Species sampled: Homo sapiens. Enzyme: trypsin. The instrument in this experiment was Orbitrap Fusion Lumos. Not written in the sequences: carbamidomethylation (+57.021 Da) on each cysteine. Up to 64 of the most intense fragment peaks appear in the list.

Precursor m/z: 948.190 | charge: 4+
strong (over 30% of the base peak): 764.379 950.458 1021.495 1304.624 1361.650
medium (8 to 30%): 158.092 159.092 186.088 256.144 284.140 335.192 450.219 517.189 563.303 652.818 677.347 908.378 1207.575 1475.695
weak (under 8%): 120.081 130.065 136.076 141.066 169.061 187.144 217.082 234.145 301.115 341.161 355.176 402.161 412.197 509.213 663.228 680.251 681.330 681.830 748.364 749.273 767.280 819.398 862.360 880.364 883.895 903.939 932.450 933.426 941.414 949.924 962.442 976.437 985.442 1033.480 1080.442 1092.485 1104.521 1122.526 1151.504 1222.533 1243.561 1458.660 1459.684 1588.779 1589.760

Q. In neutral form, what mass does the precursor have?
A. The neutral mass is 3788.731 Da, from (m/z − 1.00728) × 4.

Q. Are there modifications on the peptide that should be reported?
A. No, none.

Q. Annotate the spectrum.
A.
- 234.145: y2
- 335.192: y3
- 450.219: y4
- 563.303: y5
- 677.347: y6
- 764.379: y7
- 950.458: y8
- 1021.495: y9
- 1207.575: y10
- 1304.624: y11
- 652.818: y11++
- 1361.650: y12
- 681.330: y12++
- 1475.695: y13
- 1588.779: y14
- 186.088: b2
- 301.115: b3
- 402.161: b4
- 517.189: b5
- 680.251: b6
- 767.280: b7
- 880.364: b8
- 1080.442: b10
- 1222.533: b12
- 949.924: b18++
- 985.442: b19++
- 1243.561: b24++
- 932.450: y8-H2O
- 933.426: y8-NH3
- 1458.660: y13-NH3
- 169.061: b2-NH3
- 663.228: b6-NH3
- 749.273: b7-H2O
- 862.360: b8-H2O
- 941.414: b18-NH3++
- 976.437: b19-H2O++
- 1092.485: b21-H2O++
- 158.092: a2
- 217.082: DT internal
- 256.144: PW-CO internal
- 284.140: PW internal
- 341.161: GPW internal
- 355.176: PWA internal
- 412.197: GPWA internal
- 120.081: immonium F
- 136.076: immonium Y
- 681.830: y12++ M+1

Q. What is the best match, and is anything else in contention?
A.
* NADTDYSIAEAAFNKGETAMTINGPWAWSNIDTSK	0.99

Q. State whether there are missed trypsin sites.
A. 1 in total, after K15.

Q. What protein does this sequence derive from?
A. Maltose/maltodextrin-binding periplasmic protein (malE, P0AEX9, Escherichia coli), residues 231 to 265.

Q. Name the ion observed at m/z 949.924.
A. The annotation at m/z 949.924 is b18++, which stands for the first 18 residues (NADTDYSIAEAAFNKGET), charge 2+.

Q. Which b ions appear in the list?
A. b2, b3, b4, b5, b6, b7, b8, b10, b12, b18, b19 and b24.